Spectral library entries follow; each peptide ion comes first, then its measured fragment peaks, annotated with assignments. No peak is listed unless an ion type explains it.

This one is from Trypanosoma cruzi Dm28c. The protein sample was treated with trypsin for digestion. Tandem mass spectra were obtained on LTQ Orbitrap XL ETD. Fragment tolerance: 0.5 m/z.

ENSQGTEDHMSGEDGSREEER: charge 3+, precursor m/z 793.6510
304.21	10	y2+
431.81	44	y7++
625.83	27	y11++
641.17	23	y17+++
691.46	25	y12++
712.69	38	y19+++
729.35	13	b7-NH3+
760.00	80	y13++
817.42	32	y14++
862.41	9	y7+
882.01	27	y15++
932.56	18	y16++
961.05	100	y17++
1029.53	33	b19-H2O++
1038.39	12	b19++
1068.55	32	y19++
Reliability: confident

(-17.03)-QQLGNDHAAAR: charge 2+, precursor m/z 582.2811
240.22	22	b2+
246.20	21	y2+
317.25	44	y3+
353.29	24	b3+
388.31	71	y4+
389.29	20	y4+ iso1
406.40	37	y8++
462.86	71	y9++
508.34	19	y5-NH3+
525.31	100	y5+
526.35	21	y5+ iso1
640.34	56	y6+
641.36	18	y6+ iso1
754.37	26	y7+
776.40	28	b7+
777.37	17	b7+ iso1
811.42	52	y8+
812.37	15	y8+ iso1
847.36	18	b8+
989.41	16	b10+
Reliability: confident

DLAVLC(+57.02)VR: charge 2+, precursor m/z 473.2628
175.02	11	y1+
201.09	21	a2+
229.06	22	b2+
300.12	44	b3+
359.29	9	y6++
371.16	8	a4+
399.20	42	b4+
400.30	6	b4+ iso1
434.17	28	y3+
435.32	9	y3+ iso1
512.29	17	b5+
513.34	4	b5+ iso1
547.27	100	y4+
548.32	20	y4+ iso1
646.33	43	y5+
647.42	10	y5+ iso1
717.39	38	y6+
718.44	16	y6+ iso1
Reliability: confident

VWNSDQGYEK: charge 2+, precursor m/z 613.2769
258.12	14	a2+ or y2-H2O+
276.16	5	y2+
286.13	36	b2+
400.23	7	b3+
439.16	5	y3+
496.27	12	y4+
497.28	5	y4+ iso1
563.70	26	y9++
584.25	8	b5-H2O+
624.35	7	y5+
739.45	12	y6+
826.38	30	y7+
827.39	13	y7+ iso1
940.41	100	y8+
941.41	28	y8+ iso1
950.38	4	b8+
1126.55	4	y9+
Reliability: confident